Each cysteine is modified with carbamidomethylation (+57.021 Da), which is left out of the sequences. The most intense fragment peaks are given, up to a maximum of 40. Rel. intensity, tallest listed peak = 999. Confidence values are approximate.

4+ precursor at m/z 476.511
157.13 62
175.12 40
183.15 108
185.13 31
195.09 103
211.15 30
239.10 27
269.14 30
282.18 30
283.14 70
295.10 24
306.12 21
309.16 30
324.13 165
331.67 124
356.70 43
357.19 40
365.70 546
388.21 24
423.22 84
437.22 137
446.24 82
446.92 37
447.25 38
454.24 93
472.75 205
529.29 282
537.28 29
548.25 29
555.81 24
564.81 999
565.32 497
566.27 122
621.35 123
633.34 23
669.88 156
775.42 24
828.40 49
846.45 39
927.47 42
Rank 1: GHELQPLAIVDQRPSSR 99%
Molecular formula: C81H135N27O26
Share of listed intensity explained: 81%
Bond coverage: 12 of 16
Source protein: Gap junction alpha-1 protein (GJA1, P17302)
Protein's organism: Homo sapiens
Residues the ladder does not order: G1-H2, Q12-R13, P14-S16
Annotation: 157.13 (int. LA-CO) | 175.12 (y1) | 183.15 (int. PL-CO) | 185.13 (int. LA) | 195.09 (b2) | 211.15 (int. PL) | 282.18 (int. PLA) | 283.14 (b5 2+) | 306.12 (b3-H2O) | 324.13 (b3) | 331.67 (b6 2+) | 356.70 (y6-H2O 2+) | 357.19 (y6-NH3 2+) | 365.70 (y6 2+) | 388.21 (b7 2+) | 423.22 (y7 2+) | 437.22 (b4) | 446.24 (y4) | 446.92 (y12 3+) | 447.25 (y12 3+ isotope) | 472.75 (y8 2+) | 529.29 (y9 2+) | 548.25 (b5-NH3) | 555.81 (y10-H2O 2+) | 564.81 (y10 2+) | 621.35 (y11 2+) | 669.88 (y12 2+) | 775.42 (b7) | 828.40 (y7-NH3) | 846.45 (b8) | 927.47 (y8-NH3)

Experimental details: The sample was sourced from Homo sapiens. How were the ions fragmented? By HCD.